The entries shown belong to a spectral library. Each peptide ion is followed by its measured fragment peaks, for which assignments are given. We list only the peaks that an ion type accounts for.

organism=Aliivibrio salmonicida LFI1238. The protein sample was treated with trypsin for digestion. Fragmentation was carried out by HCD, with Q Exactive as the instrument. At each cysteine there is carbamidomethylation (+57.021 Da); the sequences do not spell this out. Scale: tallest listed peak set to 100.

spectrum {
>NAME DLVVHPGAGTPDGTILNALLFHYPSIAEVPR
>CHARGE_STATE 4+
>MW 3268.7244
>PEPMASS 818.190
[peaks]
228.134	9 "int LN"
229.118	29 "b2"
235.118	6 "int HP"
237.134	5 "int VH"
255.145	5 "y2-NH3"
270.108	8 "int PDG"
272.171	13 "y2"
273.134	6 "int HY-CO"
285.134	10 "int FH"
299.171	21 "int LNA"
301.129	9 "int HY"
328.186	18 "b3"
336.203	8 "int VVH"
341.219	5 "int ILN"
371.156	8 "int GTPD"
371.240	14 "y3"
384.187	4 "int PGAGT"
398.219	6 "int LFH"
412.255	12 "int ILNA"
427.255	7 "b4"
448.196	7 "int FHY"
500.284	4 "y4"
536.320	7 "a5"
564.314	26 "b5"
571.320	11 "y5"
584.808	7 "y10(2+)"
650.320	6 "b14-H2O(2+)"
658.340	6 "y11(2+)"
684.409	4 "y6"
714.884	9 "y12(2+)"
771.430	12 "y7"
789.427	4 "b8"
806.943	7 "y14(2+)"
807.446	8 "y14(2+)+i"
846.445	9 "b9"
863.966	19 "y15(2+)"
868.488	100 "y8"
919.505	4 "a10"
920.508	30 "y16(2+)"
929.483	16 "b10-H2O"
947.495	27 "b10"
977.051	11 "y17(2+)"
1031.551	46 "y9"
1056.084	7 "y19(2+)"
1113.599	5 "y20(2+)"
1159.572	6 "b12"
1162.126	4 "y21(2+)"
1162.624	8 "y21(2+)+i"
1168.610	32 "y10"
1216.590	5 "b13"
1299.633	17 "b14-H2O"
1315.679	24 "y11"
1428.760	14 "y12"
1541.845	4 "y13"
}
Conf.: 0.99

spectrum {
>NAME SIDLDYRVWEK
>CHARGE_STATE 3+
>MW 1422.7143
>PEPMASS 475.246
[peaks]
101.108	2 "imm K"
102.055	5 "imm E"
112.087	3 "imm R-NH3"
129.102	32 "y1-H2O"
130.086	27 "y1-NH3"
136.076	12 "imm Y"
147.113	27 "y1"
159.092	8 "imm W"
173.128	100 "a2"
183.113	5 "b2-H2O"
201.123	42 "b2"
229.118	8 "int ID"
258.145	6 "y2-H2O"
276.155	4 "y2"
316.149	2 "b3"
344.145	3 "int DLD"
440.737	8 "y6(2+)"
498.250	3 "y7(2+)"
554.793	5 "y8(2+)"
612.307	14 "y9(2+)"
880.464	2 "y6"
995.494	5 "y7"
}
Conf.: 0.99

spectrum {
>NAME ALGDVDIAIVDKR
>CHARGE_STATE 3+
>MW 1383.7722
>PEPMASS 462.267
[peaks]
143.118	2 "int LG-CO"
143.597	1 "y2-NH3(2+)"
145.061	2 "int GD-CO"
157.134	100 "a2"
158.092	2 "y1-NH3"
171.113	3 "int LG"
173.056	8 "int GD"
175.119	18 "y1"
185.128	21 "b2"
187.108	7 "int DV-CO"
201.123	8 "int DI-CO"
215.103	13 "int DV"
229.118	5 "int DI"
242.150	2 "b3"
244.130	4 "int DK"
259.158	1 "y4(2+)"
272.124	8 "int GDV"
286.140	4 "int LGD"
286.187	2 "y2-NH3"
300.155	4 "int DIA"
303.214	56 "y2"
328.187	3 "int VDI"
330.129	4 "int DVD"
351.218	3 "y6(2+)"
357.177	1 "b4"
387.151	20 "int GDVD"
399.224	2 "int VDIA"
407.761	4 "y7(2+)"
413.240	2 "int DIAI"
418.241	4 "y3"
465.274	4 "y8(2+)"
514.808	4 "y9(2+)"
517.309	13 "y4"
553.261	1 "b6-H2O"
571.272	4 "b6"
572.322	1 "y10(2+)"
600.833	7 "y11(2+)"
630.394	17 "y5"
684.410	1 "y6-NH3"
701.430	35 "y6"
814.514	9 "y7"
929.541	11 "y8"
}
Conf.: 0.99